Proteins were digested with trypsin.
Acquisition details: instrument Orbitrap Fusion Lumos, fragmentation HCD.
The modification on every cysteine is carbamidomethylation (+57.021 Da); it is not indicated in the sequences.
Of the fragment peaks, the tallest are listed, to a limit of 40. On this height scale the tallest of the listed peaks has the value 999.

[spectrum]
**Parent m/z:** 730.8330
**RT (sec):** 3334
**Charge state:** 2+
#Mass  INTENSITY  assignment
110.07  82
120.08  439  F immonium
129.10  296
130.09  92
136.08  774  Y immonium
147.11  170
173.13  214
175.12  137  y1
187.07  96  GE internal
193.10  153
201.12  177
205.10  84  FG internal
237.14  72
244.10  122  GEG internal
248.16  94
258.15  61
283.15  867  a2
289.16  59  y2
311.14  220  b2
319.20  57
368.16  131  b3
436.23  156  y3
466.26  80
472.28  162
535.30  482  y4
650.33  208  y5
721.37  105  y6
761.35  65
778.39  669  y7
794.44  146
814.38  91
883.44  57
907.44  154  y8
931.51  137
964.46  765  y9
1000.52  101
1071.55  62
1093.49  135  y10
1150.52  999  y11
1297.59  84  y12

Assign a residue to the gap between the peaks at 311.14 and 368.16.
Difference 57.02, in line with glycine (G) (residue mass 57.02).

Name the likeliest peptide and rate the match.
YFGEGEGADVFNR
Certainty: 99%

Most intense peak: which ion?
The ion observed at m/z 1150.52 is y11. It represents the last 11 residues (GEGEGADVFNR), charge 1+.